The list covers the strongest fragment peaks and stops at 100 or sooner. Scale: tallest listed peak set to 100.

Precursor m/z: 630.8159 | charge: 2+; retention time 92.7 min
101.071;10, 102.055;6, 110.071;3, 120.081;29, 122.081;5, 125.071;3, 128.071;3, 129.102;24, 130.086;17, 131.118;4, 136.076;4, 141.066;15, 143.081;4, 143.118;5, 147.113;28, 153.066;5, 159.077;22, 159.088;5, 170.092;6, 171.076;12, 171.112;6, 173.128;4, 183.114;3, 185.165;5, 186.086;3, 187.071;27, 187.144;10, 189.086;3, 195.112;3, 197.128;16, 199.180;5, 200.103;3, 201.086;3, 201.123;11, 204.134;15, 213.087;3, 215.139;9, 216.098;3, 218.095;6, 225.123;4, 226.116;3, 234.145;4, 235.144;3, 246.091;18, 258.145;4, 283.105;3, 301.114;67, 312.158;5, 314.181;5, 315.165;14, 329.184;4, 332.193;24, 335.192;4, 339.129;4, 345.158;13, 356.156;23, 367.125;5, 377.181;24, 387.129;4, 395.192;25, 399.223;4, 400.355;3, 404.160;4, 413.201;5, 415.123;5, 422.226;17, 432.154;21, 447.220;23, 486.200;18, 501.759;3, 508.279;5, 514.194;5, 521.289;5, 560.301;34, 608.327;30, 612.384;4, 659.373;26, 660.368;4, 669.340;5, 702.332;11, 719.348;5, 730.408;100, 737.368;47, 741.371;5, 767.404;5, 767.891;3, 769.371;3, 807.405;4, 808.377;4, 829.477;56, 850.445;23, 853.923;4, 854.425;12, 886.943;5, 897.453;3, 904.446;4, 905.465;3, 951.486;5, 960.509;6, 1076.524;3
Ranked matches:
* N[+0.9840]ANMVAVLDQGK 0.95
Mods: deamidation on N1
Molecular formula: C52H89N15O19S
Monoisotopic mass: 1259.6180 Da
Intensity explained: 52%
Protein match: ATP-binding cassette sub-family B member 10, mitochondrial (ABCB10, Q9NRK6)
Assignments: 730.408 = y7 | 301.114 = b3 | 829.477 = y8 | 560.301 = y5 | 147.113 = y1 | 187.071 = b2 | 659.373 = y6 | 129.102 = y1-H2O | 332.193 = y3 | 447.220 = y4 | 159.077 = a2 | 432.154 = b4 | 246.091 = internal NM | 130.086 = y1-NH3 | 204.134 = y2 | 315.165 = y3-NH3 | 345.158 = internal NMV | 101.071 = immonium Q | 960.509 = y9 | 171.112 = internal VA | 218.095 = internal NM-CO | 514.194 = b5-NH3 | 314.181 = y3-H2O | 143.118 = internal VA-CO | 415.123 = b4-NH3 | 399.223 = internal AVLD | 404.160 = a4 | 283.105 = b3-H2O | 186.086 = internal AN

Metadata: Source organism: Homo sapiens. Sample details: method: Q Exactive, LC-MS/MS. Enzyme: trypsin. Spectra were acquired by HCD fragmentation.